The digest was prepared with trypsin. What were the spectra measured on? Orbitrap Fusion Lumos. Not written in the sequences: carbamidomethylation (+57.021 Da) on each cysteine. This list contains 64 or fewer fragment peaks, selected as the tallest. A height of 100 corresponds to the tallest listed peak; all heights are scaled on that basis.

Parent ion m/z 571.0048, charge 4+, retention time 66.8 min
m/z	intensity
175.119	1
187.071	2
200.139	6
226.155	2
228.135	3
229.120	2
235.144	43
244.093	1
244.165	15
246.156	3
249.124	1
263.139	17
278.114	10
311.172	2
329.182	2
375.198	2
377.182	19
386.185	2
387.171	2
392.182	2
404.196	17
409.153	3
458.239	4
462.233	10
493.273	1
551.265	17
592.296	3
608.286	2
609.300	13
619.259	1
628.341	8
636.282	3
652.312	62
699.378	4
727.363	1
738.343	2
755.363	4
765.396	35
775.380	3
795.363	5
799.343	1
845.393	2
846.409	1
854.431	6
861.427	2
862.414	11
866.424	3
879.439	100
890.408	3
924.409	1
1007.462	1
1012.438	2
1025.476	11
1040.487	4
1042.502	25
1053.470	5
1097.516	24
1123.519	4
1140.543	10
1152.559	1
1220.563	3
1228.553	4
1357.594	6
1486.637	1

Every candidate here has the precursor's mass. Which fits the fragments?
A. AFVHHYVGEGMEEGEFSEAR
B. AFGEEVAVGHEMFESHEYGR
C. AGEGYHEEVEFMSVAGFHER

Best fit: A

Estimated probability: 99%
Marked peaks:
175.12	y1
246.16	y2
375.20	y3
462.23	y4
609.30	y5
738.34	y6
795.36	y7
924.41	y8
592.30	b5
755.36	b6
854.43	b7
1040.49	b9
1097.52	b10
1228.55	b11
1357.59	b12
1486.64	b13
636.28	b17^3
727.36	a6
Probable second peptide in the scan: VYNITFCPK (2+), giving y2 244.17, b2 263.14, b3 377.18, y3 404.20, y4 551.27, y5 652.31, y6 765.40, y7 879.44, y8 1042.50